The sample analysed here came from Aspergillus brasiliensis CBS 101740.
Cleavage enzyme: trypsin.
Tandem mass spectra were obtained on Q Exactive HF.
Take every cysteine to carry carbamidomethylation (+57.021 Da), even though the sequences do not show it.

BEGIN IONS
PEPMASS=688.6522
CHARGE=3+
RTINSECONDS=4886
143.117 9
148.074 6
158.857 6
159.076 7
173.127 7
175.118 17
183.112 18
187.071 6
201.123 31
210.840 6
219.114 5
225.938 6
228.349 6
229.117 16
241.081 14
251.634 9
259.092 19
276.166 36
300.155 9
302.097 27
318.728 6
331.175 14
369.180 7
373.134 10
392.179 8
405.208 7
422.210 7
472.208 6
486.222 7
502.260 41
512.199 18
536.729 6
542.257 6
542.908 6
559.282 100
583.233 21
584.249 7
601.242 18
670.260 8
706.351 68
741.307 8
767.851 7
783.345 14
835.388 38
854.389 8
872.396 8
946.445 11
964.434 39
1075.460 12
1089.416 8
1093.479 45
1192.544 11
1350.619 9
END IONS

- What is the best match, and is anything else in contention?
  EVADDAISAVEEEFGPETR 0.99

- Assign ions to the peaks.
  internal-SA (159.076); y1 (175.118); internal-AD (187.071); a2 (201.123); b2 (229.117); internal-EE-H2O (241.081); y4++ (251.634); internal-EE (259.092); y2 (276.166); b3 (300.155); internal-ADD (302.097); internal-ADDA (373.134); y3 (405.208); y4 (502.260); b5-H2O (512.199); y5-NH3 (542.257); y5 (559.282); b6-H2O (583.233); b6 (601.242); y6 (706.351); b8-H2O (783.345); y7 (835.388); b9-H2O (854.389); b9 (872.396); y8 (964.434); y9-H2O (1075.460); y9 (1093.479); y10 (1192.544); y12 (1350.619)

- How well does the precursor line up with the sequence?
  Calc. m/z 688.6516, error +0.8 ppm.

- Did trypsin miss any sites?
  No site was missed.

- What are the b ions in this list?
  b2, b3, b6 and b9.

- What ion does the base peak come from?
  Ion y5 is the peak at m/z 559.282: the last 5 residues (GPETR), charge 1+.